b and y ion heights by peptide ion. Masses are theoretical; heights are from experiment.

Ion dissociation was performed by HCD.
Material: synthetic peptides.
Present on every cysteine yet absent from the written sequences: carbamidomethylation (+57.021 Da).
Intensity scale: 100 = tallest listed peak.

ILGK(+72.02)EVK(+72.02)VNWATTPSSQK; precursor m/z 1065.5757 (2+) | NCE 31
147.113 12 y1
227.175 18 b2
275.171 4 y2
284.197 4 b3
362.203 16 y3
449.235 5 y4
484.313 17 b4
546.288 100 y5
560.275 1 y10(2+)
613.356 22 b5
647.336 26 y6
712.424 20 b6
748.384 43 y7
819.421 33 y8
912.540 20 b7
923.981 2 y15(2+)
928.494 1 b16(2+)
952.492 3 y16(2+)
1005.500 33 y9
1009.034 1 y17(2+)
1011.608 15 b8
1119.543 68 y10
1125.651 3 b9
1218.611 41 y11
1311.731 2 b10
1382.768 3 b11
1418.727 39 y12
1483.816 1 b12
1517.796 12 y13
1584.863 1 b13
1646.838 19 y14
1768.948 1 b15
1903.976 2 y16

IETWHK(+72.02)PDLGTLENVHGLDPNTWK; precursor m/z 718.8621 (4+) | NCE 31
147.113 10 y1
243.134 51 b2
323.171 3 y5(2+)
333.192 19 y2
344.182 4 b3
398.205 1 b9(3+)
434.222 4 b6(2+)
534.267 6 y9(2+)
540.261 3 b8(2+)
548.283 19 y4
583.801 13 y10(2+)
625.314 37 b10(2+)
640.823 5 y11(2+)
645.336 100 y5
667.320 29 b5
705.344 8 y12(2+)
732.380 1 b12(2+)
743.371 2 b19(3+)
760.362 12 y6
761.886 3 y13(2+)
781.729 20 y20(3+)
840.921 23 y15(2+)
867.436 18 b6
877.438 9 y22(3+)
897.463 4 y16(2+)
930.468 28 y8
1003.503 8 y18(2+)
1067.527 21 y9
1079.516 11 b8
1103.561 2 y19(2+)
1192.600 3 b9
1220.101 3 b21(2+)
1280.638 11 y11
1315.654 2 y22(2+)
1350.669 4 b11
1463.753 1 b12
1680.834 1 y15

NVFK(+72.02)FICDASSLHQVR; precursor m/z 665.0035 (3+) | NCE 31
175.119 67 y1
214.119 100 b2
274.187 19 y2
361.187 48 b3
402.246 50 y3
413.730 4 y7(2+)
449.249 4 y8(2+)
506.762 10 y9(2+)
539.305 38 y4
652.389 47 y5
708.372 2 b5
716.854 3 y12(2+)
739.421 35 y6
821.456 3 b6
826.453 44 y7
860.412 2 b14(2+)
897.490 39 y8
939.980 4 y15(2+)
1012.517 43 y9
1172.548 7 y10

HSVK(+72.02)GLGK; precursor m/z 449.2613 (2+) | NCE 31
147.113 100 y1
204.134 40 y2
225.098 25 b2
262.645 2 b4(2+)
291.156 4 b5(2+)
317.218 7 y3
374.240 12 y4
524.283 7 b4
574.356 16 y5
581.304 20 b5
673.424 22 y6
694.388 15 b6
751.410 17 b7
760.456 51 y7

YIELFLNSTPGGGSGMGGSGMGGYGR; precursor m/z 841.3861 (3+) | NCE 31
232.140 25 y2
277.155 31 b2
392.674 3 y8(2+)
395.204 5 y3
406.197 23 b3
449.695 2 y10(2+)
452.225 12 y4
509.247 46 y5
515.216 9 y11(2+)
644.264 2 y15(2+)
666.350 18 b5
697.309 55 y7
721.301 68 y17(2+)
779.434 13 b6
784.341 23 y8
872.362 9 y20(2+)
893.477 1 b7
898.384 100 y10
928.904 2 y21(2+)
980.509 3 b8
1029.424 23 y11
1086.446 6 y12
1173.478 2 y13
1436.706 1 b14
1441.595 34 y17

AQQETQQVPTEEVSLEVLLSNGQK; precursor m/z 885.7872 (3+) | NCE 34
147.113 34 y1
200.103 26 b2
328.162 16 b3
332.193 22 y3
446.236 37 y4
533.268 100 y5
646.352 81 y6
686.310 16 b6
759.436 63 y7
814.369 23 b7
858.504 52 y8
913.437 98 b8
987.547 46 y9
1100.631 21 y10
1187.663 50 y11

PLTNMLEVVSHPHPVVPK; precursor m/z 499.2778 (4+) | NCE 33
147.113 17 y1
211.144 15 b2
244.166 100 y2
270.181 7 y5(2+)
312.192 14 b3
343.234 9 y3
387.237 5 y7(2+)
426.235 56 b4
455.767 5 y8(2+)
499.283 14 y9(2+)
539.355 24 y5
548.817 17 y10(2+)
557.275 51 b5
598.351 18 y11(2+)
662.872 14 y12(2+)
670.359 7 b6
676.414 4 y6
719.414 3 y13(2+)
773.467 40 y7
799.402 8 b7
910.526 2 y8
997.539 8 b9
997.558 8 y9
1096.626 4 y10